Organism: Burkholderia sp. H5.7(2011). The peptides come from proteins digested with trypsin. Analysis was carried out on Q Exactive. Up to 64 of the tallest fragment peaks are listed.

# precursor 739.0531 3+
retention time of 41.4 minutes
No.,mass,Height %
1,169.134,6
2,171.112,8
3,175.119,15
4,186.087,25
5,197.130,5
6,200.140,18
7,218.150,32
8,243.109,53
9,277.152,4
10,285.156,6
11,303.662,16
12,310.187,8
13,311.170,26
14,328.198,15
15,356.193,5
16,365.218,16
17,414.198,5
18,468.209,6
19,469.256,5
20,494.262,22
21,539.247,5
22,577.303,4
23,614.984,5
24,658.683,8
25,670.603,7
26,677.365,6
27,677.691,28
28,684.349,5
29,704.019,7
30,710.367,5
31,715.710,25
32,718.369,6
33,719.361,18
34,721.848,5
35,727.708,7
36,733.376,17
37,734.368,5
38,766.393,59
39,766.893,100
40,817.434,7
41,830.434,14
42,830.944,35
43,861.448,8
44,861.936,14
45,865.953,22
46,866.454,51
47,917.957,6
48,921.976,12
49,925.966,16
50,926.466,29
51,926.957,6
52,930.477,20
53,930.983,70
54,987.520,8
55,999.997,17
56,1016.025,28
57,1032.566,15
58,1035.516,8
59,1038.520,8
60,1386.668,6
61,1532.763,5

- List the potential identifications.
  {"ANGLEAKPEQIRAEVDEFAK": "secure"}

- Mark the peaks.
  766.893 [y13++ M+1] | 766.393 [y13++] | 243.109 [b3] | 218.150 [y2] | 926.466 [b17++ M+1] | 186.087 [b2] | 865.953 [y15++] | 494.262 [y4] | 930.477 [y16++] | 200.140 [y2-H2O] | 733.376 [parent-NH3+++] | 925.966 [b17++] | 365.218 [y3] | 328.198 [a4] | 830.434 [y14++] | 861.448 [b16++] | 1038.520 [b10] | 285.156 [int. NGL] | 468.209 [b5-NH3] | 356.193 [b4] | 539.247 [b6-NH3] | 414.198 [int. NGLE]